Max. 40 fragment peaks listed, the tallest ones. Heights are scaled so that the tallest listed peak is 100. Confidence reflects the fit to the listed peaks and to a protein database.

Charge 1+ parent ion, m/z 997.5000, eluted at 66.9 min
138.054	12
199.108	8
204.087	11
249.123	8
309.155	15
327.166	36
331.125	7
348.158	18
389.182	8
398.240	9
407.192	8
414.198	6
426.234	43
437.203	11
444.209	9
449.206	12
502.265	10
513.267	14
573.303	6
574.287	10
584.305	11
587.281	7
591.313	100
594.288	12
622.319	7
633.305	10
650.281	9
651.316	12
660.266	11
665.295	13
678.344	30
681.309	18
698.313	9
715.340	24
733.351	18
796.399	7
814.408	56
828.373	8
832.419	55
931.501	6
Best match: TFASPTQVF
Match probability: 0.99
Not ruled out: none close
Modified residues: none
Formula: C47H68N10O14
Error: +1.1 ppm
Cleavages seen: 5 of 8
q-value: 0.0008
Organism: Homo sapiens
Matched peaks:
138.054	12 [none]
199.108	8 [int PT]
204.087	11 [none]
249.123	8 [b2]
309.155	15 [int PTQ-H2O]
327.166	36 [int PTQ]
331.125	7 [none]
348.158	18 [none]
389.182	8 [b4-H2O]
398.240	9 [none]
407.192	8 [b4]
414.198	6 [int SPTQ]
426.234	43 [int PTQV]
437.203	11 [none]
444.209	9 [none]
449.206	12 [none]
502.265	10 [none]
513.267	14 [none]
573.303	6 [y5-H2O]
574.287	10 [y5-NH3]
584.305	11 [none]
587.281	7 [b6-H2O]
591.313	100 [y5]
594.288	12 [none]
622.319	7 [none]
633.305	10 [none]
650.281	9 [none]
651.316	12 [none]
660.266	11 [none]
665.295	13 [none]
678.344	30 [y6]
681.309	18 [none]
698.313	9 [none]
715.340	24 [b7-H2O]
733.351	18 [b7]
796.399	7 [none]
814.408	56 [b8-H2O]
828.373	8 [none]
832.419	55 [b8]
931.501	6 [none]

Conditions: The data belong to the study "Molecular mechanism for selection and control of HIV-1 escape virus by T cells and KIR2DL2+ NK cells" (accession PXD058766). The study's record names Homo sapiens and Human immunodeficiency virus 1. Experimental condition: strain: CD4.221-C*12:02; material: B lymphoblastoid cells; treatment: HIV-1 NL4-3 PolV472A infection; genotype: virus Pol V472A mutant; time: 3 days post infection; extract: HLA class I peptides (W6/32 immunoprecipitation); fraction: odd fraction pool. Measurement was carried out with no protease digestion. The instrument used was Q Exactive HF.